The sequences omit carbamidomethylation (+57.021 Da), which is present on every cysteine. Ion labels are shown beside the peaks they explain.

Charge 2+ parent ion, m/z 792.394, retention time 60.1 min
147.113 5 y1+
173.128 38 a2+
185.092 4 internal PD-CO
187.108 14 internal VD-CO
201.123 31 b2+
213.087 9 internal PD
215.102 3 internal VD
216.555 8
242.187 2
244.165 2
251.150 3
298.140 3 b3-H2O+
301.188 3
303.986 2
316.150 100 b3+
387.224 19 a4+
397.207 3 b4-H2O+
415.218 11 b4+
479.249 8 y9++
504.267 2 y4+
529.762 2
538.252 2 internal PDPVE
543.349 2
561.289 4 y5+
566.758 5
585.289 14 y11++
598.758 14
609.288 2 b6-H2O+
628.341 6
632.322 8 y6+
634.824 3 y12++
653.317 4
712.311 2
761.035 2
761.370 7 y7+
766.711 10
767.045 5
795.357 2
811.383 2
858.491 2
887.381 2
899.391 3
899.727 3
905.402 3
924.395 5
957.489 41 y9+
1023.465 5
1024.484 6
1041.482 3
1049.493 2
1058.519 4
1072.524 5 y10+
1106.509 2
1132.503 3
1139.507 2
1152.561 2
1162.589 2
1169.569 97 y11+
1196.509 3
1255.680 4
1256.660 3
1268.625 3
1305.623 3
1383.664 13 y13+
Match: TVDVPDPVEAGEEVK
Confidence in the match: very strong
Formula: C68H110N16O27
Explained intensity: 76%
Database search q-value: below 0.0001
Source protein: Protein-glutamine gamma-glutamyltransferase 2 (TGM2, P51176)
Position in protein: 635-649
Neutral mass: 1582.773 Da

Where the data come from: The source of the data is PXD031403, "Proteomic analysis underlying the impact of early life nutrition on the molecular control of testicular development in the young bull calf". Species sampled: Bos taurus. Conditions of this sample: material: testes parenchyma. The digesting enzyme was trypsin. Mass spectrometer: Q Exactive. Fragmentation method: HCD.